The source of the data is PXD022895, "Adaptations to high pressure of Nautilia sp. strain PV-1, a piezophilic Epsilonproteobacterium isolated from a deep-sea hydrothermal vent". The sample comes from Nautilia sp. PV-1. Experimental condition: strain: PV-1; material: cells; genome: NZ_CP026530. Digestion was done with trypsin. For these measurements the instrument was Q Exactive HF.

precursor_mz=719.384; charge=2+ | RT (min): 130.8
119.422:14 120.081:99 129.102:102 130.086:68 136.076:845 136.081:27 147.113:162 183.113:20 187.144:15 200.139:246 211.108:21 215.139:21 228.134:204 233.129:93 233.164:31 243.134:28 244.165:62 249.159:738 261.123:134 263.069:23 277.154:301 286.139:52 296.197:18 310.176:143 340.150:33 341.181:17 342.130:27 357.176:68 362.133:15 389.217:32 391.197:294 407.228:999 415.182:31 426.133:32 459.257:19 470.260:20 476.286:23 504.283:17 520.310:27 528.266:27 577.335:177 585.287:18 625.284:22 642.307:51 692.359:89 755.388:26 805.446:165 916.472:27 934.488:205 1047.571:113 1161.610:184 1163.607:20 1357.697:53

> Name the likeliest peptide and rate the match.
#1 YLNIELDGIPYK (0.99)

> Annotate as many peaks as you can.
  129.102 y1-H2O+
  130.086 y1-NH3+
  136.076 Imm-Y
  147.113 y1+
  200.139 int LN-CO
  215.139 int IE-CO
  228.134 int LN
  233.129 int PY-CO
  243.134 int IE
  249.159 a2+
  261.123 int PY
  277.154 b2+
  286.139 int LDG
  310.176 y2+
  357.176 int NIE
  389.217 y3-H2O+
  391.197 b3+
  407.228 y3+
  415.182 int ELDG
  470.260 int LNIE
  476.286 a4+
  504.283 b4+
  520.310 y4+
  577.335 y5+
  692.359 y6+
  805.446 y7+
  916.472 y8-H2O+
  934.488 y8+
  1047.571 y9+
  1161.610 y10+

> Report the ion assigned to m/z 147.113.
The peak at m/z 147.113 belongs to y1+, i.e. the last residue (K), charge 1+.

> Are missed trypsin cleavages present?
Count: 0.

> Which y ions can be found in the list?
y1, y2, y3, y4, y5, y6, y7, y8, y9 and y10.